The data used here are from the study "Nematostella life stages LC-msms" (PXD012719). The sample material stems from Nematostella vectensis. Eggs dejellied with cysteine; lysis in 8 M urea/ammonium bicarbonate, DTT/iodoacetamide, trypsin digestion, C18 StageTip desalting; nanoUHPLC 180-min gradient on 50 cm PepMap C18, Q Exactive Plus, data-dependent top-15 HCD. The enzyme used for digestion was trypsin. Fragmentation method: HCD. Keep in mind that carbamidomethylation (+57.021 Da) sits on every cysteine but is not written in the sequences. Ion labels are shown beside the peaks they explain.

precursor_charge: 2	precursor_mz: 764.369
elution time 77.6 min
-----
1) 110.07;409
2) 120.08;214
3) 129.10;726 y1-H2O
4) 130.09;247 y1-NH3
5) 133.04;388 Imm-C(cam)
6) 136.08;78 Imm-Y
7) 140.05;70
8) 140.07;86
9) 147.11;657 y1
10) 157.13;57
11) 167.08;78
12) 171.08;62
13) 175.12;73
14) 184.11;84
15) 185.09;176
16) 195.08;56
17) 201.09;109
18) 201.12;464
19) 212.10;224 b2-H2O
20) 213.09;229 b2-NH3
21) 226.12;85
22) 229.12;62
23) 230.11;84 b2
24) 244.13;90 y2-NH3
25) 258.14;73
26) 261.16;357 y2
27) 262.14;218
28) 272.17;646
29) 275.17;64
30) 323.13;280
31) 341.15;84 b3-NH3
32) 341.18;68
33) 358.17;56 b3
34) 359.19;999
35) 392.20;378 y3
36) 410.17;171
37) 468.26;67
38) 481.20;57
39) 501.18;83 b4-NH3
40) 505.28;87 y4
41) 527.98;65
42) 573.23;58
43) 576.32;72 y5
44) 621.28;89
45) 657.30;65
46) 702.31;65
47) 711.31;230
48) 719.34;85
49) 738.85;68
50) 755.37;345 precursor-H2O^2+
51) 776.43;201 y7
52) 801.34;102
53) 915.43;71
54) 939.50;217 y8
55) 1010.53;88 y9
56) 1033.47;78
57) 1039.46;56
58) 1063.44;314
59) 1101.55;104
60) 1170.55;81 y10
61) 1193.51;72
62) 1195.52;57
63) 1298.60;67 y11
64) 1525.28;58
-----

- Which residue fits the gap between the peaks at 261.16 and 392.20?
  The peaks are 131.04 apart, matching methionine (M) with residue mass 131.04.

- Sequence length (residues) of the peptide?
  Residue count: 13.

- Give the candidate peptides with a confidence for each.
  {"QTQCAYSLAIMNK": 0.99}

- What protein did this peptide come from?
  Amidophosphoribosyltransferase (NEMVEDRAFT_v1g248582, A7T274), residues 178 to 190.

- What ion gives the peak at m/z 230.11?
  The ion observed at m/z 230.11 is b2. It represents the first 2 residues (QT), charge 1+.